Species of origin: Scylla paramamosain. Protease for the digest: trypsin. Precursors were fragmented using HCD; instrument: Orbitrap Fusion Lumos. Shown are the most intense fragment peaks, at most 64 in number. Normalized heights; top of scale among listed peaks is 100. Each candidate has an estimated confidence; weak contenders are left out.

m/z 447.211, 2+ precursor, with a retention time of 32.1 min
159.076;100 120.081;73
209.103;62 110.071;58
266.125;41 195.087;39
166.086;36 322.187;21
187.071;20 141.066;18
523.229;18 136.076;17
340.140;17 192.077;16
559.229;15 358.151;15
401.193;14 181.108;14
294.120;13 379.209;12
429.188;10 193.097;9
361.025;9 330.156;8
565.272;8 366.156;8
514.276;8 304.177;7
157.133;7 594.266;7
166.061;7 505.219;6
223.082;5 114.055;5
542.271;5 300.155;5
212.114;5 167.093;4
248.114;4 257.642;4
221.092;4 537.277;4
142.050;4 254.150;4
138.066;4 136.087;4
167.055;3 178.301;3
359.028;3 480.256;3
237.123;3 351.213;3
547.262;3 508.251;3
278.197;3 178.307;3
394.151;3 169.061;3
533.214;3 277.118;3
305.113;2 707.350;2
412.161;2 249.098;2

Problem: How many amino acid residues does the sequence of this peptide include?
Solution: Residue count: 8.

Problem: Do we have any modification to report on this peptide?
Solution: The answer is no.

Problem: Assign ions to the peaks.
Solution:
166.09: y1 +F
523.23: y4 +HGY
594.27: y5 +A
707.35: y6 +I
187.07: b2 +DA
300.16: b3 +I
508.25: b5 +AH
565.27: b6 +G
505.22: y4-H2O
169.06: b2-H2O
547.26: b6-H2O
159.08: a2
480.26: a5
537.28: a6
167.09: int(HG-CO)
181.11: int(AH-CO)
193.10: int(GY-CO)
195.09: int(HG)
209.10: int(AH)
221.09: int(GY)
266.13: int(AHG)
322.19: int(IAH)
358.15: int(HGY)
379.21: int(IAHG)
429.19: int(AHGY)
110.07: imm(H)
120.08: imm(F)
136.08: imm(Y)

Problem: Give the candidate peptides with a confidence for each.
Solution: DAIAHGYF (0.99)